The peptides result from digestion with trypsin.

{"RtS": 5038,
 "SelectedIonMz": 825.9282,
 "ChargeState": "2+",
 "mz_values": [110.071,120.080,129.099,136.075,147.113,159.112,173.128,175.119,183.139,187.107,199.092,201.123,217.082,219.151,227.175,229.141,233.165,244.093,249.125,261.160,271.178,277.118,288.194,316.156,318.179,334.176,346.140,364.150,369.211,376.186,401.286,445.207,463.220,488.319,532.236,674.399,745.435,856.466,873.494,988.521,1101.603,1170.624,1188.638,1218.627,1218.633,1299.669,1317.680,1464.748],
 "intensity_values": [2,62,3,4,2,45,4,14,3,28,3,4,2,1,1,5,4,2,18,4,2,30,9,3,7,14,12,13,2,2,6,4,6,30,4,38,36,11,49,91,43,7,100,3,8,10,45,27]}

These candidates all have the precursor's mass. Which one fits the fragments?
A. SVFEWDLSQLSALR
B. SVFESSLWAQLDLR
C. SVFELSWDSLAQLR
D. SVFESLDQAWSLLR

D, i.e. SVFESLDQAWSLLR. Matching b and y ions: 7 for A, 8 for B, 8 for C and 14 for D.

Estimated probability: 99%
Fragment matches: {"175.119": "y1 +R", "401.286": "y3 +LL", "488.319": "y4 +S", "674.399": "y5 +W", "745.435": "y6 +A", "873.494": "y7 +Q", "988.521": "y8 +D", "1101.603": "y9 +L", "1188.638": "y10 +S", "1317.680": "y11 +E", "1464.748": "y12 +F", "187.107": "b2 +SV", "334.176": "b3 +F", "463.220": "b4 +E", "271.178": "y2-NH3", "856.466": "y7-NH3", "1170.624": "y10-H2O", "1299.669": "y11-H2O", "445.207": "b4-H2O", "532.236": "b5-H2O", "159.112": "a2", "173.128": "internal SL-CO", "201.123": "internal SL", "217.082": "internal ES", "227.175": "internal LL", "244.093": "internal DQ", "249.125": "internal FE-CO", "277.118": "internal FE", "346.140": "internal FES-H2O", "364.150": "internal FES", "376.186": "internal VFE", "120.080": "immonium F"}